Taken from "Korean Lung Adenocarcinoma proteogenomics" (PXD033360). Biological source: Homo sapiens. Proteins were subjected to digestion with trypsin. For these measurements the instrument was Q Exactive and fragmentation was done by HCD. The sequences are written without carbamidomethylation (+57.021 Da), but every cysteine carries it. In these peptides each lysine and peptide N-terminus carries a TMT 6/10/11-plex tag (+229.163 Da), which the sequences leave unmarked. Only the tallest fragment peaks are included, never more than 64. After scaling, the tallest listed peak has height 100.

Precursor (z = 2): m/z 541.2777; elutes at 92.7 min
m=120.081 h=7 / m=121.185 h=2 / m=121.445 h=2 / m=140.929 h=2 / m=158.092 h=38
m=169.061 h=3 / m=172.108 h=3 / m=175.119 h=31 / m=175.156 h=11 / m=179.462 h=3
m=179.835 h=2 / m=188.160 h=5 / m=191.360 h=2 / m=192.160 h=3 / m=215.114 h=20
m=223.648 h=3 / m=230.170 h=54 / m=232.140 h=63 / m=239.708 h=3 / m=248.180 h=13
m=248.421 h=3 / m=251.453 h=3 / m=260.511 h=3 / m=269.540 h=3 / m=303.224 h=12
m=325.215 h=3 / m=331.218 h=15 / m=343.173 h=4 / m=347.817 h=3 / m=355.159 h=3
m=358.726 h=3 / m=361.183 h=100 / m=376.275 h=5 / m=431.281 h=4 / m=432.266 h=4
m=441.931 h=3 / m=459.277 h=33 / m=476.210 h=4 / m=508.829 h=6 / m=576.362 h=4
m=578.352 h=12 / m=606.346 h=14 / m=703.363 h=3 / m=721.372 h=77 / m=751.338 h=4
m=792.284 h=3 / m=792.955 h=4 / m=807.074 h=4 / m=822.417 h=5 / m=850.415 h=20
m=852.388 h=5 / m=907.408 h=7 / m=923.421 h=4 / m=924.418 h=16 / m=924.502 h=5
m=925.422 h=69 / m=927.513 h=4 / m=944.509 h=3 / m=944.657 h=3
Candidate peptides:
* TQFDEGR (confidence 99%)
Formula: C43[13C]4H73N12[15N]O16; Calculated monoisotopic mass: 1080.5403 Da; Error: +0.5 ppm; Cleavages seen: 6 of 6; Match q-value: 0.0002; From protein: Liprin-beta-1 (PPFIBP1, Q86W92); Taxon: Homo sapiens; Order not fixed by the main ion series: none
Peak labels:
m=120.081 h=7 <F immonium> / m=121.185 h=2 <?> / m=121.445 h=2 <?> / m=140.929 h=2 <?> / m=158.092 h=38 <y1-NH3>
m=169.061 h=3 <?> / m=172.108 h=3 <?> / m=175.119 h=31 <y1> / m=175.156 h=11 <?> / m=179.462 h=3 <?>
m=179.835 h=2 <?> / m=188.160 h=5 <?> / m=191.360 h=2 <?> / m=192.160 h=3 <?> / m=215.114 h=20 <y2-NH3>
m=223.648 h=3 <?> / m=230.170 h=54 <intact tag> / m=232.140 h=63 <y2> / m=239.708 h=3 <?> / m=248.180 h=13 <?>
m=248.421 h=3 <?> / m=251.453 h=3 <?> / m=260.511 h=3 <?> / m=269.540 h=3 <?> / m=303.224 h=12 <a1>
m=325.215 h=3 <?> / m=331.218 h=15 <b1> / m=343.173 h=4 <y3-H2O> / m=347.817 h=3 <?> / m=355.159 h=3 <?>
m=358.726 h=3 <?> / m=361.183 h=100 <y3> / m=376.275 h=5 <?> / m=431.281 h=4 <a2> / m=432.266 h=4 <?>
m=441.931 h=3 <?> / m=459.277 h=33 <b2> / m=476.210 h=4 <y4> / m=508.829 h=6 <?> / m=576.362 h=4 <?>
m=578.352 h=12 <a3> / m=606.346 h=14 <b3> / m=703.363 h=3 <b4-H2O> / m=721.372 h=77 <b4> / m=751.338 h=4 <y6>
m=792.284 h=3 <?> / m=792.955 h=4 <?> / m=807.074 h=4 <?> / m=822.417 h=5 <a5> / m=850.415 h=20 <b5>
m=852.388 h=5 <?> / m=907.408 h=7 <?> / m=923.421 h=4 <?> / m=924.418 h=16 <?> / m=924.502 h=5 <?>
m=925.422 h=69 <?> / m=927.513 h=4 <?> / m=944.509 h=3 <?> / m=944.657 h=3 <?>